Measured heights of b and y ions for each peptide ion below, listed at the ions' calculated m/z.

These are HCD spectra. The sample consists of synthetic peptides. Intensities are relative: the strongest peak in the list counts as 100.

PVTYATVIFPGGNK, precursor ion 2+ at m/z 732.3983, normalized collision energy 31
BEGIN PEAKS
> 732.3926 100 b7
> 732.4039 100 y7
> 472.2514 87 y5
> 197.1284 39 b2
> 619.3198 34 y6
> 298.1761 28 b3
> 932.5200 26 y9
> 1003.5571 23 y10
> 1267.6681 23 y12
> 1166.6205 11 y11
> 831.4723 10 y8
> 147.1128 10 y1
> 532.2766 8 b5
> 461.2395 7 b4
> 1366.7366 5 y13
> 633.3243 4 b6
> 261.1557 4 y2
> 375.1987 3 y4
> 318.1772 3 y3
END PEAKS

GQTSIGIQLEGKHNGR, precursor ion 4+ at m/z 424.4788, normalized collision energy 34
BEGIN PEAKS
> 175.1190 100 y1
> 483.2422 98 y4
> 668.3587 52 y6
> 186.0873 42 b2
> 334.6830 42 y6 2+
> 797.4012 41 y7
> 604.8284 36 y11 2+
> 455.7463 33 y8 2+
> 346.1833 31 y3
> 519.7756 30 y9 2+
> 910.4854 25 y8
> 242.1248 21 y4 2+
> 232.1404 21 y2
> 399.2043 20 y7 2+
> 661.3704 16 y12 2+
> 1038.5439 14 y9
> 611.3372 12 y5
> 785.4152 10 b8
> 441.2494 10 y12 3+
> 732.3837 10 b14 2+
> 675.3622 10 b13 2+
END PEAKS

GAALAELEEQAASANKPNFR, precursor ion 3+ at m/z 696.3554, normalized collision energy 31
BEGIN PEAKS
> 887.9396 100 y16 2+
> 200.1030 68 b3
> 852.4210 63 y15 2+
> 787.8997 42 y14 2+
> 731.3577 39 y13 2+
> 533.2831 34 y4
> 933.4901 21 y8
> 944.4816 21 y17 2+
> 313.1870 18 b4
> 129.0659 18 b2
> 666.8364 18 y12 2+
> 1004.5272 17 y9
> 846.4581 17 y7
> 1075.5643 17 y10
> 602.3151 11 y11 2+
> 775.4210 11 y6
> 175.1190 9 y1
> 384.2242 8 b5
> 1203.6229 8 y11
> 661.3780 7 y5
> 538.2858 6 y10 2+
> 513.2667 6 b6
> 980.0002 5 y18 2+
> 1332.6655 5 y12
> 1012.4946 4 b10
> 467.2487 4 y8 2+
> 502.7672 3 y9 2+
> 436.2303 3 y3
> 755.3934 3 b8
END PEAKS

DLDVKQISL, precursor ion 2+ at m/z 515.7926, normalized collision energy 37
BEGIN PEAKS
> 344.1452 100 b3
> 219.1339 68 y2
> 229.1183 64 b2
> 132.1019 59 y1
> 699.3672 55 b6
> 588.3715 25 y5
> 443.2137 23 b4
> 812.4512 9 b7
> 802.4669 9 y7
> 571.3086 7 b5
> 687.4399 6 y6
> 460.2766 5 y4
> 458.2791 2 y8 2+
> 899.4833 2 b8
> 332.2180 1 y3
END PEAKS

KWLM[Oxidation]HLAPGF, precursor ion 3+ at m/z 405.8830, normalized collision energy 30
BEGIN PEAKS
> 166.0863 100 y1
> 448.7442 80 b7 2+
> 413.2256 41 b6 2+
> 525.7813 36 b9 2+
> 712.3599 27 b5
> 356.6836 25 b5 2+
> 223.1077 15 y2
> 896.4811 15 b7
> 825.4440 7 b6
> 497.2706 6 b8 2+
> 320.1605 5 y3
> 575.3010 2 b4
> 641.3406 1 y6
> 428.2656 1 b3
> 315.1815 1 b2
END PEAKS

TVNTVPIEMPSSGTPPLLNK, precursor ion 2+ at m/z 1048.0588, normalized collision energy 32
BEGIN PEAKS
> 681.4294 100 y6
> 1580.8352 81 y15
> 1110.6154 41 y11
> 416.2140 34 b4
> 201.1234 22 b2
> 315.1663 16 b3
> 1241.6559 12 y12
> 1370.6985 9 y13
> 839.4985 8 y8
> 515.2824 6 b5
> 261.1557 5 y2
> 782.4771 5 y7
> 926.5306 5 y9
> 790.9213 5 y15 2+
> 1483.7825 4 y14
> 374.2398 3 y3
> 584.3766 3 y5
END PEAKS

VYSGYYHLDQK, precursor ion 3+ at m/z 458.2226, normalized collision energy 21
BEGIN PEAKS
> 555.7643 100 y9 2+
> 637.2960 40 y10 2+
> 263.1390 12 b2
> 803.4046 8 y6
> 512.2484 8 y8 2+
> 275.1714 5 y2
> 640.3413 3 y5
> 503.2824 2 y4
> 147.1128 2 y1
> 483.7376 2 y7 2+
> 390.1983 2 y3
> 1023.4894 1 y8
> 1110.5215 1 y9
> 350.1711 1 b3
END PEAKS

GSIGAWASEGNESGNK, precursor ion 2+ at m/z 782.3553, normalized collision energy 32
BEGIN PEAKS
> 921.3908 100 y9
> 992.4279 98 y10
> 1178.5072 63 y11
> 705.3162 53 y7
> 405.2092 38 y4
> 834.3588 31 y8
> 147.1128 29 y1
> 1306.5658 19 y13
> 1249.5443 16 y12
> 534.2518 15 y5
> 648.2947 13 y6
> 318.1772 12 y3
> 315.1663 11 b4
> 261.1557 9 y2
> 572.2827 7 b6
> 643.3198 6 b7
> 258.1448 5 b3
> 145.0608 5 b2
END PEAKS